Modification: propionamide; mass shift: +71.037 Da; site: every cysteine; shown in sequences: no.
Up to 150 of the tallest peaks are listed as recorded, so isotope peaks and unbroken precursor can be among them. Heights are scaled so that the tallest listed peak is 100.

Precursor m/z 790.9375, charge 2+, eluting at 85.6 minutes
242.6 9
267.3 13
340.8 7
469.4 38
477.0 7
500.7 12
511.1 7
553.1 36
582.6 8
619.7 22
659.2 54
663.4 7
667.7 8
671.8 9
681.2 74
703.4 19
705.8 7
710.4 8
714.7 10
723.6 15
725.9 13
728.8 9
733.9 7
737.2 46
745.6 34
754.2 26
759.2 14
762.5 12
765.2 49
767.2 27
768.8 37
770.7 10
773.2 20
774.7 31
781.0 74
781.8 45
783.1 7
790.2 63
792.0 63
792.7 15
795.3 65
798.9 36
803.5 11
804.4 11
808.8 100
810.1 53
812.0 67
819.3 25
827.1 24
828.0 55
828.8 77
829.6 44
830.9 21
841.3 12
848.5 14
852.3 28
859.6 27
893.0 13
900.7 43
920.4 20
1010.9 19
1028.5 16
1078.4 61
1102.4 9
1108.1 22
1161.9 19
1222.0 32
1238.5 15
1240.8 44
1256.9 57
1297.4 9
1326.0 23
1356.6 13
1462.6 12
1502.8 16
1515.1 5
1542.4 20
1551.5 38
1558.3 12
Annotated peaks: 681.2 [b6], 1240.8 [y12], 900.7 [y9], 553.1 [b5], 1028.5 [y10], 803.5 [y8], 663.4 [b6-H2O]
Shortlist:
- VLQLVQPLASDGNAR	90%
Formula: C68H117N21O22 | Monoisotopic mass: 1579.8682 Da | Precursor error: -4.9 ppm | Explained intensity: 11% | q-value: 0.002 | Species: Desulfovibrio falkowii | Stretches of unproven order: V1-Q3, L4-V5, L8-R15

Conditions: Sample origin: Desulfovibrio falkowii. Conditions of this sample: strain: G11 (DSM 7057); material: cells; medium: heterotrophic (acetate/H2/CO2/sulphate); time: late exponential phase. The peptides come from proteins digested with trypsin. Acquisition: CID on LTQ Orbitrap. Fragments were measured at unit resolution, so match them within 0.5 m/z.